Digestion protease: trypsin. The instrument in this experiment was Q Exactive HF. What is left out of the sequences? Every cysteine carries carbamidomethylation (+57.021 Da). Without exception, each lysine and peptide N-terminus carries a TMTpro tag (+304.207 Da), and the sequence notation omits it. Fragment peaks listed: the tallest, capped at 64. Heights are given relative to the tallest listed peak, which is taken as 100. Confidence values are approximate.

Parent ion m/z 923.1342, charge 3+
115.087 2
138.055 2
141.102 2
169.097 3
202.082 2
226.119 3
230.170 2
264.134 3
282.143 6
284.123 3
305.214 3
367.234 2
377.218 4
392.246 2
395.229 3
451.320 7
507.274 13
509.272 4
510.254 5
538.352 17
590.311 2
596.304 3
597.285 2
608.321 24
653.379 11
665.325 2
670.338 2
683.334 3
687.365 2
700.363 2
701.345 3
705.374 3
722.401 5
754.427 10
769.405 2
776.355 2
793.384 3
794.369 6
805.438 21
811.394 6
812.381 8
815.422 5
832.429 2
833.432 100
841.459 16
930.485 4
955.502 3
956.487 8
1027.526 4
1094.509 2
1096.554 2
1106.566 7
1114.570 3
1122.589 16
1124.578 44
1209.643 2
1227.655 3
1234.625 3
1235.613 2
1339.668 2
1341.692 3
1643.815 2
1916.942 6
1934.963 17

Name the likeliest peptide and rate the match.
SDTPQPPSLNSSQPAN[Deamidated]STDSK (98%)

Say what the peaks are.
141.102  int(PA-CO)
169.097  int(PA)
202.082  int(NS)
226.119  int(PQ)
264.134  int(PPS-H2O)
282.143  int(PPS)
284.123  int(PAN[Deamidated])
305.214  tag ion
392.246  b1
395.229  int(PPSL)
451.320  y1
507.274  b2
509.272  int(PPSLN)
538.352  y2
590.311  b3-H2O
596.304  int(PPSLNS)
608.321  b3
653.379  y3
670.338  y10++
687.365  b4-H2O
705.374  b4
754.427  y4
805.438  a5
815.422  b5-H2O
833.432  b5
841.459  y5
930.485  b6
956.487  y6
1096.554  b8-H2O
1106.566  y8-H2O
1114.570  b8
1124.578  y8
1209.643  b9-H2O
1227.655  b9
1234.625  y9-H2O
1235.613  y9-NH3
1339.668  y10
1341.692  b10
1643.815  b13
1916.942  y16-H2O
1934.963  y16

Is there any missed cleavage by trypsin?
It has none.